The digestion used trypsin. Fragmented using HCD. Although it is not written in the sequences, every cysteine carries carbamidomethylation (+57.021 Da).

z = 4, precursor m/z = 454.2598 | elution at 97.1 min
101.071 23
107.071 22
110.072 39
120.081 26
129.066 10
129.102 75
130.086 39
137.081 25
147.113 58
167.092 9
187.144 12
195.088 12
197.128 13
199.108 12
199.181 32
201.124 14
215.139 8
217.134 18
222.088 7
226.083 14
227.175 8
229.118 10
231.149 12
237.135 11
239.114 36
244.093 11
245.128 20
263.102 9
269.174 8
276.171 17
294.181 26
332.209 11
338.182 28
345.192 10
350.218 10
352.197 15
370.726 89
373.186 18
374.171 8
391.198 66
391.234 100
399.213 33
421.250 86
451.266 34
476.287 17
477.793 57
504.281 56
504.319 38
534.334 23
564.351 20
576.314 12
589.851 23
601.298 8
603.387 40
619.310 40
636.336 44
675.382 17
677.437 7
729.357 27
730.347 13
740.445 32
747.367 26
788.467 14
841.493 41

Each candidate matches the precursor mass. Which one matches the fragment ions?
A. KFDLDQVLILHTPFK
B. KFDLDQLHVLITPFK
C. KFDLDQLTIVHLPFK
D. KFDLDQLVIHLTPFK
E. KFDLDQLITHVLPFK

Selected: E, KFDLDQLITHVLPFK.

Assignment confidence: 99%
Peak identities:
- y1, 147.11
- y2, 294.18
- y3, 391.23
- y4, 504.32
- y5, 603.39
- y6, 740.45
- y6++, 370.73
- y7, 841.49
- y7++, 421.25
- y8++, 477.79
- y9++, 534.33
- b2, 276.17
- b3, 391.20
- b4, 504.28
- b5, 619.31
- b6, 747.37
- y1-H2O, 129.10
- y1-NH3, 130.09
- y10-NH3++, 589.85
- b3-H2O, 373.19
- b3-NH3, 374.17
- b5-H2O, 601.30
- b6-H2O, 729.36
- b6-NH3, 730.35
- a4, 476.29
- internal IT-CO, 187.14
- internal IT-H2O, 197.13
- internal LI-CO, 199.18
- internal DL-CO, 201.12
- internal IT, 215.14
- internal PF-CO, 217.13
- internal LI, 227.18
- internal DL, 229.12
- internal HV, 237.14
- internal TH, 239.11
- internal DQ, 244.09
- internal PF, 245.13
- internal FD, 263.10
- internal THV, 338.18
- internal HVL, 350.22
- internal ITH, 352.20
- internal ITHV, 451.27
- immonium Q, 101.07
- immonium H, 110.07
- immonium F, 120.08